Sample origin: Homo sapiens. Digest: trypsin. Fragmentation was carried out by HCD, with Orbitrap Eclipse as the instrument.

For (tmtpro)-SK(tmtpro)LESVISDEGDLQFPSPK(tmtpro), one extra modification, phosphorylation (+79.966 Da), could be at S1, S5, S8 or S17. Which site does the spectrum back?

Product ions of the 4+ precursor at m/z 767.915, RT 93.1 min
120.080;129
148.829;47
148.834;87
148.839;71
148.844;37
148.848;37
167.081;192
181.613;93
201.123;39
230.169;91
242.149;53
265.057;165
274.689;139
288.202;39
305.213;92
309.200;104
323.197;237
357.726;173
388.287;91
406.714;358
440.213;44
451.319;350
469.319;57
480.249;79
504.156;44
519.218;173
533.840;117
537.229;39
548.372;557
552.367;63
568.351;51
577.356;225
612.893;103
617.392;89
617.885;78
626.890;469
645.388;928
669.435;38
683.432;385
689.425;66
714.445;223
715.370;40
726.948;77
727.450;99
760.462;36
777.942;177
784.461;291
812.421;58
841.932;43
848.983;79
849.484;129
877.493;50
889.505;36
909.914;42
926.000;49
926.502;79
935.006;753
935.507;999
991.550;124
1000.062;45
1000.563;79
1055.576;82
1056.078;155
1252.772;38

The location is S17: (tmtpro)-SK(tmtpro)LESVISDEGDLQFPS(ph)PK(tmtpro). Checked against y4²⁺ at 406.714, b9²⁺ at 784.461 and b12²⁺ at 935.006: S17 fits, no fit for S8. S17, not S5, is consistent with b6²⁺ at 626.890, b7²⁺ at 683.432 and b12²⁺ at 935.006. Evidence: b6²⁺ at 626.890, b7²⁺ at 683.432 and b12²⁺ at 935.006. Fits S17. Does not fit S1.

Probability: 0.99
Ion assignments: [(120.080, "imm(F)"), (201.123, "IS internal"), (242.149, "LQ internal"), (265.057, "PS(ph) internal"), (274.689, "y2²⁺"), (305.213, "whole tag"), (309.200, "y3-H3PO4²⁺"), (357.726, "y4-H3PO4²⁺"), (406.714, "y4²⁺"), (451.319, "y1"), (469.319, "b3²⁺"), (480.249, "y5²⁺"), (533.840, "b4²⁺"), (548.372, "y2"), (568.351, "b5-H2O²⁺"), (577.356, "b5²⁺"), (617.392, "y3-H3PO4"), (617.885, "b6-H2O²⁺"), (626.890, "b6²⁺"), (683.432, "b7²⁺"), (714.445, "y4-H3PO4"), (715.370, "y3"), (726.948, "b8²⁺"), (727.450, "b8²⁺+i"), (784.461, "b9²⁺"), (812.421, "y4"), (848.983, "b10²⁺"), (849.484, "b10²⁺+i"), (877.493, "b11²⁺"), (926.000, "b12-H2O²⁺"), (926.502, "b12-NH3²⁺"), (935.006, "b12²⁺"), (935.507, "b12²⁺+i"), (991.550, "b13²⁺"), (1055.576, "b14²⁺"), (1056.078, "b14²⁺+i"), (1252.772, "b6")]